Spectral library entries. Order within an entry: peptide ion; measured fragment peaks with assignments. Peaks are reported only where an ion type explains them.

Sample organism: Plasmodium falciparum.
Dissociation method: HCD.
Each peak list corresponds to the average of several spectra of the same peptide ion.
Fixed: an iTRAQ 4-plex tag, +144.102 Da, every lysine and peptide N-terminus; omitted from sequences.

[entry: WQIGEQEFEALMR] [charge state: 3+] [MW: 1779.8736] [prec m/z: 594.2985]
peak	m/z	Relative	Ion
1	895.438	227	y7
2	886.456	141	b6
3	877.424	110	y7-H2O
4	766.393	582	y6
5	758.396	374	b5
6	730.405	107	a5
7	629.355	386	b4
8	619.324	637	y5
9	601.312	132	y5-H2O
10	544.336	110	a3
11	490.281	765	y4
12	459.248	999	b2
13	419.244	258	y3
14	348.155	157	internal-FEA
15	331.190	334	b1
16	306.160	230	y2
17	289.133	218	y2-NH3
18	175.119	581	y1
19	159.092	225	imm W
20	158.092	132	y1-NH3
21	145.108	365	intact tag
22	104.053	231	imm M
23	102.055	600	imm E
24	101.071	270	imm Q
//
Confidence: almost certain, 99%

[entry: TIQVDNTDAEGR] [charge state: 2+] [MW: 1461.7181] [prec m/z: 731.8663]
peak	m/z	Relative	Ion
1	1217.573	46	y11
2	1104.493	131	y10
3	1087.473	59	y10-NH3
4	1031.511	83	b8
5	976.432	432	y9
6	877.363	563	y8
7	815.435	52	b6
8	762.336	653	y7
9	745.309	75	y7-NH3
10	723.356	221	prec-NH3^2
11	722.859	142	prec-H2O^2
12	701.396	330	b5
13	648.294	177	y6
14	586.369	397	b4
15	558.371	88	a4
16	547.246	156	y5
17	487.299	999	b3
18	469.287	33	b3-H2O
19	459.304	190	a3
20	432.220	912	y4
21	415.194	36	y4-NH3
22	361.183	51	y3
23	359.241	145	b2
24	331.246	46	a2
25	246.156	198	b1
26	232.140	354	y2
27	218.160	259	a1
28	215.113	76	y2-NH3
29	175.119	72	y1
30	158.092	124	y1-NH3
31	145.108	144	intact tag
//
Confidence: almost certain, 99%

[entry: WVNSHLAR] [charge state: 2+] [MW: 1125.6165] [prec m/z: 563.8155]
peak	m/z	Relative	Ion
1	952.511	53	b7
2	881.473	60	b6
3	796.442	999	y7
4	779.419	59	y7-NH3
5	768.391	108	b5
6	750.377	53	b5-H2O
7	740.395	54	a5
8	697.374	687	y6
9	680.347	124	y6-NH3
10	631.331	127	b4
11	613.322	93	b4-H2O
12	583.331	208	y5
13	555.304	181	prec-NH3^2
14	554.814	99	prec-H2O^2
15	544.306	124	b3
16	496.299	139	y4
17	476.760	40	b7^2
18	441.243	57	b6^2
19	384.700	133	b5^2
20	359.240	106	y3
21	331.189	289	b1
22	251.150	74	internal-HL
23	246.156	89	y2
24	175.119	332	y1
25	158.092	49	y1-NH3
26	145.108	270	intact tag
//
Confidence: almost certain, 99%

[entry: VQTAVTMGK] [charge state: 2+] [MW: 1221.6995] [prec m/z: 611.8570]
peak	m/z	Relative	Ion
1	979.537	191	y8
2	962.505	138	y8-NH3
3	961.524	50	y8-H2O
4	851.478	300	y7
5	750.433	274	y6
6	744.437	36	b6
7	726.425	86	b6-H2O
8	679.392	551	y5
9	643.389	323	b5
10	615.392	41	a5
11	603.349	259	prec-NH3^2
12	602.852	140	prec-H2O^2
13	580.321	999	y4
14	544.322	314	b4
15	526.312	221	b4-H2O
16	516.326	46	a4
17	479.274	381	y3
18	473.282	96	b3
19	455.274	333	b3-H2O
20	372.235	78	b2
21	348.236	567	y2
22	291.214	302	y1
23	244.176	48	b1
24	145.107	131	intact tag
//
Confidence: almost certain, 99%